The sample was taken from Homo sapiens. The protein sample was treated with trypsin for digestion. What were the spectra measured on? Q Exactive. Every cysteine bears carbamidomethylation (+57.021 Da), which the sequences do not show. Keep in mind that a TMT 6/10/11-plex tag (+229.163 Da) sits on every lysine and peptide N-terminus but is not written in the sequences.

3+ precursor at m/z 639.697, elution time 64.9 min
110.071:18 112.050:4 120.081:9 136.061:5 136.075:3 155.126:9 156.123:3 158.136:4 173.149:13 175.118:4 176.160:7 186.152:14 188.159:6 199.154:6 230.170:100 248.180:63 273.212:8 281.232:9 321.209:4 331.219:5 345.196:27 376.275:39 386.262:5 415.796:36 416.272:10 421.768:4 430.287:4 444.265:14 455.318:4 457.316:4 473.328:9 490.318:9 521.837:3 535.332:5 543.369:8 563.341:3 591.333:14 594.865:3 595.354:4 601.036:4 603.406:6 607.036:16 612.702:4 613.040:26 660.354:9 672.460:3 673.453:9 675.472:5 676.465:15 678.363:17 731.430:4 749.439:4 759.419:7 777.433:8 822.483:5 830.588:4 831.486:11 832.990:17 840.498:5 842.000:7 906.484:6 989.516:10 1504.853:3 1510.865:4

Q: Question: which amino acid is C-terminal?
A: Lysine, K.

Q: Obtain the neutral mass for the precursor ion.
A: 1916.069 Da = 3 × (m/z − 1.00728).

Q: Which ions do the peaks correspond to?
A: 120.081 is immonium F, 230.170 is intact tag, 345.196 is b1, 376.275 is y1, 415.796 is y3^2, 416.272 is a2, 444.265 is b2, 457.316 is y4-H3PO4^2, 521.837 is y5-H3PO4^2, 563.341 is a3, 591.333 is b3, 607.036 is precursor-H3PO4^3, 660.354 is b4-H2O, 678.363 is b4, 749.439 is a5, 759.419 is b5-H2O, 777.433 is b5, 830.588 is y3, 989.516 is b7-H3PO4

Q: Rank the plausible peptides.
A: DVFSVET[Phospho]PKK
Reliability: 0.99

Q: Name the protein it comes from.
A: Microtubule-actin cross-linking factor 1, isoforms 1/2/3/4/5 (MACF1, Q9UPN3), residues 2154 to 2163.

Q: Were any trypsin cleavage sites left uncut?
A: The missed-cleavage count is 1, with no cut after K9.

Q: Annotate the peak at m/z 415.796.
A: Assignment for m/z 415.796: y3^2, i.e. the last 3 residues (PKK), charge 2+.